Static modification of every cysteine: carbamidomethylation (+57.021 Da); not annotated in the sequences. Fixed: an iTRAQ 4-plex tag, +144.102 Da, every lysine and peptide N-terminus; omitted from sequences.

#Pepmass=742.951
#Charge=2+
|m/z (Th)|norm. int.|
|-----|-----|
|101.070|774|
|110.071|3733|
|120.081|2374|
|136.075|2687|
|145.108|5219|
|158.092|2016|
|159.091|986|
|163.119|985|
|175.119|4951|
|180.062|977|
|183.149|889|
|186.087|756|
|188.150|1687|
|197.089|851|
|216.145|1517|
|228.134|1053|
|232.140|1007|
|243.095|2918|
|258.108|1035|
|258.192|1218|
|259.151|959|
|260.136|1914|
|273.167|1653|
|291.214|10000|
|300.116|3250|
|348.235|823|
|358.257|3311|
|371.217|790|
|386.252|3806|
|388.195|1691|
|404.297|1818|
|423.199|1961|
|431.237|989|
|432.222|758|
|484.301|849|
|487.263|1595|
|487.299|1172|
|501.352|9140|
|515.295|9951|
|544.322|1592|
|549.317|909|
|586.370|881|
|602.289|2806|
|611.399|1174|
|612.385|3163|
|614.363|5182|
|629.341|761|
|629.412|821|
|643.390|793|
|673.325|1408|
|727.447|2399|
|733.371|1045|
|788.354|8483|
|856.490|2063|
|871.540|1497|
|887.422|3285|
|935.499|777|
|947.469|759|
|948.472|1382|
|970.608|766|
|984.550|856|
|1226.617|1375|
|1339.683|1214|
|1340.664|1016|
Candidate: AGLEVLEQPLK [confident, 99%]
PTMs: only the fixed ones
Formula: C62[13C]6H117N15[15N]2O19
Calculated monoisotopic mass: 1483.8854 Da
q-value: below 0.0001
Protein's organism: Mus musculus
Neutral mass: 1483.887 Da
Residues the ladder does not order: none
Assigned peaks:
101.070: imm Q
145.108: tag ion
188.150: a1
216.145: b1
258.108: int. EQ
273.167: b2
291.214: y1
358.257: a3
371.217: y5-NH3²⁺
386.252: b3
404.297: y2
487.299: a4
501.352: y3
515.295: b4
586.370: a5
611.399: y4-H2O
612.385: y4-NH3
614.363: b5
629.412: y4
727.447: b6
856.490: b7
871.540: y6
970.608: y7
984.550: b8

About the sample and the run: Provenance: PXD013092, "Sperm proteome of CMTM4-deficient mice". Sample source (organism): Mus musculus. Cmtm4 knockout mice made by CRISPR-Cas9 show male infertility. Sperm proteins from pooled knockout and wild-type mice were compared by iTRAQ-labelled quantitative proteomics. The sample: material: sperm; itraq mix: Cmtm4 knockout and wild type. Proteolytic enzyme: trypsin. MS used: Q Exactive.